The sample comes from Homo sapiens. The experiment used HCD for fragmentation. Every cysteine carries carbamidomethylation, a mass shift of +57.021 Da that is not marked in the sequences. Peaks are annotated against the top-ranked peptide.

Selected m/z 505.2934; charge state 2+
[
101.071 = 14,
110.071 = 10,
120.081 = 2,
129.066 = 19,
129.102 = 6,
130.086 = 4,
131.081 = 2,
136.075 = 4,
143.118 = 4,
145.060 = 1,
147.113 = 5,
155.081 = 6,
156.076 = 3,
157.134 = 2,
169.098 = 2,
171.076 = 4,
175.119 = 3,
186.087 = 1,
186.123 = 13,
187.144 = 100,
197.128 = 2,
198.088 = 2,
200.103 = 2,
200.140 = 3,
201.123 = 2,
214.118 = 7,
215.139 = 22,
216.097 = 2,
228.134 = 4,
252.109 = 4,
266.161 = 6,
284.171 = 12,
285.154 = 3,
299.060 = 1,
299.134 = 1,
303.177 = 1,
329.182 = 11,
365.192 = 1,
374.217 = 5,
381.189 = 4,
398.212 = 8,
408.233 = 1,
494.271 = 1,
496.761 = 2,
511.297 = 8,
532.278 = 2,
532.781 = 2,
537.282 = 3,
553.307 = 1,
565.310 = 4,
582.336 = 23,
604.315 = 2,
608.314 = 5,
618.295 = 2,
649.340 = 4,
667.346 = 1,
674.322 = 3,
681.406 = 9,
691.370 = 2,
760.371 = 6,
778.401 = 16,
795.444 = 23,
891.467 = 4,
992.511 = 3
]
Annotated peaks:
* 147.113 = y1 +K
* 284.171 = y2 +H
* 398.212 = y3 +N
* 511.297 = y4 +L
* 582.336 = y5 +A
* 681.406 = y6 +V
* 795.444 = y7 +N
* 215.139 = b2 +TL
* 329.182 = b3 +N
* 129.102 = y1-H2O
* 130.086 = y1-NH3
* 266.161 = y2-H2O
* 381.189 = y3-NH3
* 494.271 = y4-NH3
* 565.310 = y5-NH3
* 197.128 = b2-H2O
* 187.144 = a2
* 186.123 = NV-CO internal
* 200.140 = LN-CO internal
* 214.118 = NV internal
* 228.134 = LN internal
* 252.109 = NH internal
* 285.154 = NVA internal
* 365.192 = LNH internal
* 110.071 = immonium H
Peptide call: TLNVALNHK
How sure: 99%
Modifications: none
Monoisotopic mass: 1008.5716 Da
Precursor mass error: +0.6 ppm
Explained intensity: 67%
Backbone bonds with an ion: 7 of 8